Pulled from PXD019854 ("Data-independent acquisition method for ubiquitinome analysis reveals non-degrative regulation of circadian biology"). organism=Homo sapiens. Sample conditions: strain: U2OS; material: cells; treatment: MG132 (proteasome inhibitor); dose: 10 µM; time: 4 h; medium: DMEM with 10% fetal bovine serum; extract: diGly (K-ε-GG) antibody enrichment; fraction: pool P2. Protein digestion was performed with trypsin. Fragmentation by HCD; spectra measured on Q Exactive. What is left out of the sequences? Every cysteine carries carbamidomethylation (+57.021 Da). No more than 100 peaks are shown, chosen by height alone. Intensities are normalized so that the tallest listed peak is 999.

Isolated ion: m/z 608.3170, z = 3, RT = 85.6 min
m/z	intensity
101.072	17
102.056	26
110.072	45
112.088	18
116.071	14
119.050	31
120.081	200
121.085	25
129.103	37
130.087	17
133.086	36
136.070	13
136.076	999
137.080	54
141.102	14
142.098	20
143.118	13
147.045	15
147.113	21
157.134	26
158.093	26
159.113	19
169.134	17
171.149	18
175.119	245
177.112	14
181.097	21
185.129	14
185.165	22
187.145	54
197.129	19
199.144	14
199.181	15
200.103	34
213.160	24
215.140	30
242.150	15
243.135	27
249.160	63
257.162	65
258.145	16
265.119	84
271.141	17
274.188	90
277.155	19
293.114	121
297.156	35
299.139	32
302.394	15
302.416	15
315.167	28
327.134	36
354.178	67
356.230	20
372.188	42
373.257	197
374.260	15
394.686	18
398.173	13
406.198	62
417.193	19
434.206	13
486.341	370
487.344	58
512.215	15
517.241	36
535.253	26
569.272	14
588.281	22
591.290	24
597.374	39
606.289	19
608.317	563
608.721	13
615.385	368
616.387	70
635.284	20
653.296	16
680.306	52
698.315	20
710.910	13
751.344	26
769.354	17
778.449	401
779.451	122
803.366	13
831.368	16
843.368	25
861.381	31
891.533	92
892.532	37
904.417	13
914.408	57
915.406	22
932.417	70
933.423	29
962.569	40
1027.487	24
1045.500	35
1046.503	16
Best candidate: EK[GG]YYYALYELVVR (0.99)
Elemental formula: C87H127N19O24 | Error: -0.5 ppm | Explained intensity: 82% | Backbone bonds with an ion: 11 of 12 | From protein: Laminin subunit beta-2 (LAMB2, P55268)
Matched peaks:
m/z 102.056: a1
m/z 112.088: Imm-R-NH3
m/z 136.076: Imm-Y
m/z 137.080: Imm-Y 13C
m/z 157.134: internal AL-CO
m/z 158.093: y1-NH3
m/z 171.149: internal VV-CO
m/z 175.119: y1
m/z 185.129: internal AL
m/z 185.165: internal LV-CO
m/z 199.144: internal VV
m/z 213.160: internal LV
m/z 215.140: internal EL-CO
m/z 243.135: internal EL
m/z 249.160: internal LY-CO
m/z 257.162: y2-NH3
m/z 265.119: internal YE-CO
m/z 274.188: y2
m/z 277.155: internal LY
m/z 293.114: internal YE
m/z 299.139: internal YY-CO
m/z 327.134: internal YY
m/z 354.178: b2-H2O
m/z 356.230: y3-NH3
m/z 372.188: b2
m/z 373.257: y3
m/z 374.260: y3 13C
m/z 398.173: internal YYA
m/z 406.198: internal LYE
m/z 486.341: y4
m/z 487.344: y4 13C
m/z 517.241: b3-H2O
m/z 535.253: b3
m/z 569.272: internal K[GG]YY
m/z 597.374: y5-H2O
m/z 608.317: precursor³⁺
m/z 615.385: y5
m/z 616.387: y5 13C
m/z 680.306: b4-H2O
m/z 698.315: b4
m/z 778.449: y6
m/z 779.451: y6 13C
m/z 843.368: b5-H2O
m/z 861.381: b5
m/z 891.533: y7
m/z 892.532: y7 13C
m/z 904.417: a6
m/z 914.408: b6-H2O
m/z 915.406: b6-H2O 13C
m/z 932.417: b6
m/z 933.423: b6 13C
m/z 962.569: y8
m/z 1027.487: b7-H2O
m/z 1045.500: b7
m/z 1046.503: b7 13C